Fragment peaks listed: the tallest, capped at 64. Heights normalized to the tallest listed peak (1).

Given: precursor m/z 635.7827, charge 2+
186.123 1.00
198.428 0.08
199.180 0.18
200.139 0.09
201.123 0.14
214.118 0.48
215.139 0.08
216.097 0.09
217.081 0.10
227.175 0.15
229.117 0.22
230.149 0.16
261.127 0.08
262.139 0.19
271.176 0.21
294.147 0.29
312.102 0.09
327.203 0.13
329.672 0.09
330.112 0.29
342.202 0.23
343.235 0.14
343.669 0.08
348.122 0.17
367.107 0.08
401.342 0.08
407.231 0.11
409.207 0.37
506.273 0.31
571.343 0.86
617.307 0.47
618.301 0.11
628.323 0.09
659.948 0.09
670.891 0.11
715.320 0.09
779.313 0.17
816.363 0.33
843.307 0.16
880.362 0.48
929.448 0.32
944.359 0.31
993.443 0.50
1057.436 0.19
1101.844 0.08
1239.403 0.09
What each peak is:
  843.307 y6+
  944.359 y7+
  1057.436 y8+
  214.118 b2+
  327.203 b3+
  779.313 y6-CH4SO+
  880.362 y7-CH4SO+
  993.443 y8-CH4SO+
  186.123 a2+
Candidates, best first:
  NVITNM(ox)M(ox)MER, 0.35
  NVITNM(ox)MM(ox)ER, 0.30
  NVITNMM(ox)M(ox)ER, 0.20
Source protein: Heterodisulfide reductase, subunit A (hdrA-1, Q8KE26)
Organism: Chlorobaculum tepidum
Precursor neutral mass: 1269.551 Da

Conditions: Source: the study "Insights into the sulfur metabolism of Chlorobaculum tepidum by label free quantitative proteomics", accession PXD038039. Organism(s): Chlorobaculum tepidum TLS. Recorded for this sample: material: whole cell lysate; time: 20 hours post incubation. Protease used: trypsin. Fragmented by HCD.